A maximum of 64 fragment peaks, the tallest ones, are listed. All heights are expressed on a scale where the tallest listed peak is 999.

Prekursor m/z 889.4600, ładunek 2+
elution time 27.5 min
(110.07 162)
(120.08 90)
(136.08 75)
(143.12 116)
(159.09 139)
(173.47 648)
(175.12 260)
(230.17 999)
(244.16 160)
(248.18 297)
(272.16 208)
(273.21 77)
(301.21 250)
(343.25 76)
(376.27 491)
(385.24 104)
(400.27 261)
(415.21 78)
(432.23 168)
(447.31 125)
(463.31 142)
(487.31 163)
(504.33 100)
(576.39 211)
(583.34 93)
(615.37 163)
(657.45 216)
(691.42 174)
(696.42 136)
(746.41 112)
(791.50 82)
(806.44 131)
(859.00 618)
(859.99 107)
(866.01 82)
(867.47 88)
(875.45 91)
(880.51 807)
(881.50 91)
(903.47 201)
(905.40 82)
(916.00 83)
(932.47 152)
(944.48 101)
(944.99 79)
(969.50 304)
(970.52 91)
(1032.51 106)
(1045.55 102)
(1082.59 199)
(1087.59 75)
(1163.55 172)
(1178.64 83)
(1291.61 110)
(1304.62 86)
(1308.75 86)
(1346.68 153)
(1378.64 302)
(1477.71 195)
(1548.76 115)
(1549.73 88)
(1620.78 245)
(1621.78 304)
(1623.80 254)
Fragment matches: 175.12: y1 +R, 432.23: y3 +WA, 903.47: y8, 1032.51: y9 +E, 1163.55: y10 +M, 1291.61: y11 +Q, 1378.64: y12 +S, 1477.71: y13 +V, 301.21: b1 +(+229.16)-A, 400.27: b2 +V, 487.31: b3 +S, 615.37: b4 +Q, 746.41: b5 +M, 875.45: b6 +E, 932.47: b7 +G, 1045.55: b8 +I, 1346.68: b11 +TAE, 415.21: y3-NH3, 273.21: a1, 272.16: int. GIT, 159.09: immonium W, 230.17: cleaved tag
Best match: (+229.16)-AVSQMEGITAEWAR
Estimated probability: 99%
Mods: a TMT 6/10/11-plex tag on the N-terminus
Theoretical neutral mass: 1776.9032 Da
Mass error: +1.3 ppm
Matched intensity: 37%
Species: Chaetomium thermophilum
Precursor neutral mass: 1776.905 Da

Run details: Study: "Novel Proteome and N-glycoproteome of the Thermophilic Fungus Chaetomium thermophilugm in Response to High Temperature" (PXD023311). This sample is of Thermochaetoides thermophila origin. Recorded for this sample: strain: CGMCC 3.17990; material: mycelium; medium: CCM medium; time: 3 days growth; temperature: 30, 50 and 55 °C mixed in one TMT set; fraction: 2. The peptides come from proteins digested with trypsin. Fragment spectra were generated by HCD and measured on Q Exactive Plus.